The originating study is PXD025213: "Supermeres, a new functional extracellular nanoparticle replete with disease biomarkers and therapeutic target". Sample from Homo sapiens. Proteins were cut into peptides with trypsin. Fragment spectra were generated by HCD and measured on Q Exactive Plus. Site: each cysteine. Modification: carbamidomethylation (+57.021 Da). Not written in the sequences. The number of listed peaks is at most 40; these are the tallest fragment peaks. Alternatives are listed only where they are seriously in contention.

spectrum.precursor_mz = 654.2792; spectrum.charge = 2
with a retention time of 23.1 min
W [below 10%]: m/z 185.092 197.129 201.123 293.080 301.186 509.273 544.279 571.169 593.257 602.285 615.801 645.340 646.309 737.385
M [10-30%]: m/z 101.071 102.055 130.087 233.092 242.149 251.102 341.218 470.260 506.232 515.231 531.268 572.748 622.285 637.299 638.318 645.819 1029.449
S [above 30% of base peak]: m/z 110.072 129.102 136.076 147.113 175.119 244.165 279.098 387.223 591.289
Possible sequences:
- YDEM[+31.9898]VESM[+15.9949]KK | 0.90
Mods: dioxidation on M4 and oxidation on M8
Chemical formula: C53H86N12O22S2
Precursor mass error: +1.3 ppm
Matched intensity: 49%
Bonds covered: 6 of 9
Taxon: Homo sapiens
Annotated peaks:
y1	147.113
y4	509.273
y5	638.318
y6	737.385
y8	1029.449
y8 2+	515.231
y9 2+	572.748
b2	279.098
b4	571.169
y1-H2O	129.102
y1-NH3	130.087
y8-H2O 2+	506.232
a2	251.102
imm. E	102.055
imm. Y	136.076